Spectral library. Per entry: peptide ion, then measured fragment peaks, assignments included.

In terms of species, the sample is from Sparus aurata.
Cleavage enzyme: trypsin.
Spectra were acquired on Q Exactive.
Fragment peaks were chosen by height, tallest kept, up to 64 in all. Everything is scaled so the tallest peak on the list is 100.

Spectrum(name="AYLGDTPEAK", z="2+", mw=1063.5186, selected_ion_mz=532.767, ms2={74.06: (12, "imm T"), 84.04: (11, "imm E-H2O"), 84.08: (19, "imm K-NH3"), 86.10: (100, "imm L/I"), 87.06: 4, 101.07: 10, 102.05: (15, "imm E"), 104.05: 5, 110.07: 15, 120.08: 4, 129.07: 4, 129.10: (24, "y1-H2O"), 130.09: (9, "y1-NH3"), 136.07: (55, "imm Y"), 141.06: 5, 147.08: 4, 147.11: (15, "y1"), 155.08: 5, 157.06: 5, 158.09: 7, 159.08: 4, 167.05: 4, 171.11: (6, "internal-LG"), 173.09: 5, 173.13: 14, 175.07: 4, 175.12: 14, 183.08: 4, 185.09: 5, 199.11: (4, "internal-TP"), 201.12: (15, "y2-NH3"), 203.10: 9, 207.11: (70, "a2"), 213.09: 12, 215.14: 26, 218.15: (10, "y2"), 225.04: 4, 227.10: (6, "internal-PE"), 228.10: 5, 231.10: 4, 235.11: (32, "b2"), 239.09: 10, 243.13: 16, 246.15: 4, 249.16: 7, 272.17: 6, 298.14: (6, "internal-PEA"), 370.69: 16, 405.23: 5, 444.24: (19, "y4"), 460.29: 5, 545.29: (13, "y5"), 602.31: 4, 605.34: 6, 620.31: 6, 643.31: 4, 660.31: (4, "y6"), 691.35: 8, 717.34: (26, "y7"), 719.38: 6, 740.36: 9, 820.39: 13, 830.42: (19, "y8"), 949.44: 4})
Probability correct: 0.99